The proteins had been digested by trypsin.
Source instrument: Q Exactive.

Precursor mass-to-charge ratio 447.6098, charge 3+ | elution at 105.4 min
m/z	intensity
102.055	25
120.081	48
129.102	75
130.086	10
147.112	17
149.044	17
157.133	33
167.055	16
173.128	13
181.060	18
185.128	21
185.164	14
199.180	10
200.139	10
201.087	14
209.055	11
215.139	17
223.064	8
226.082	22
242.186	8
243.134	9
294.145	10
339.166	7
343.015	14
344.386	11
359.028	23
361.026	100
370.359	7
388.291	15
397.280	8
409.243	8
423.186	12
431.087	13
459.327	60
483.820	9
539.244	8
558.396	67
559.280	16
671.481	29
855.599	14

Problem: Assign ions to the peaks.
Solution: a1 at 102.055; y1-H2O at 129.102; y1-NH3 at 130.086; y1 at 147.112; b2-H2O at 226.082; b3-H2O at 339.166; y3 at 388.291; int ALLV at 397.280; y4 at 459.327; y9-H2O^2+ at 483.820; b5-H2O at 539.244; y5 at 558.396; y6 at 671.481; y8 at 855.599

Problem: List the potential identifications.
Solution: ENLEALLVALKK
Certainty: 0.99
Runners-up: none found